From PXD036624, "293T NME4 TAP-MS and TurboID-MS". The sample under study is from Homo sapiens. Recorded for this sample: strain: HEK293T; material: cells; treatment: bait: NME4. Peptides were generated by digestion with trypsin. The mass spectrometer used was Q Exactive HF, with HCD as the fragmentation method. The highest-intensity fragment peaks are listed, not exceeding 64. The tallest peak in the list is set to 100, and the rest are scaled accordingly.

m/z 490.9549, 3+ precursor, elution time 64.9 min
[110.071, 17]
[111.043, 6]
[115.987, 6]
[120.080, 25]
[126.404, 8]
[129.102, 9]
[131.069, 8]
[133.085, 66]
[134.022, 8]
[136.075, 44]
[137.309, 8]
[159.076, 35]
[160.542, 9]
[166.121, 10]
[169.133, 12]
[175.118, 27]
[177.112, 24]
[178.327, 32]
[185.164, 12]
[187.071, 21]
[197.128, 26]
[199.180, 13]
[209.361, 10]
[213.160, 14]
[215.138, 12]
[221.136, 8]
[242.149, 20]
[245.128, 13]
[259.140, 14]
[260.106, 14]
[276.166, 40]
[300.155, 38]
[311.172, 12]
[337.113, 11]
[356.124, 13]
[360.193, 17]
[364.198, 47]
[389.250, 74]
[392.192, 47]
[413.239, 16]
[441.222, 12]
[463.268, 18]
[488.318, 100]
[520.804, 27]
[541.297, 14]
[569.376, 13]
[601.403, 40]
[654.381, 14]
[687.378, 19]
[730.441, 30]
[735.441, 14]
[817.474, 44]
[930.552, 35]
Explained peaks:
- 159.076: a2
- 175.118: y1
- 185.164: int. IV-CO
- 187.071: b2
- 197.128: int. LT-H2O
- 213.160: int. IV
- 215.138: int. LT
- 242.149: int. IQ
- 259.140: y2-NH3
- 276.166: y2
- 300.155: b3
- 389.250: y3
- 413.239: b4
- 488.318: y4
- 520.804: y9-H2O++
- 541.297: b5
- 601.403: y5
- 654.381: b6
- 730.441: y6
- 817.474: y7
- 930.552: y8
Interpretation: DALIQLSEIVLTR
Est. probability: 0.99
Precursor error: -1.7 ppm
Share of listed intensity explained: 53%
Source protein: All trans-polyprenyl-diphosphate synthase PDSS1 (PDSS1, Q5T2R2)
Taxon: Homo sapiens
Precursor neutral mass: 1469.843 Da
Residues whose order the peaks leave open: D1-A2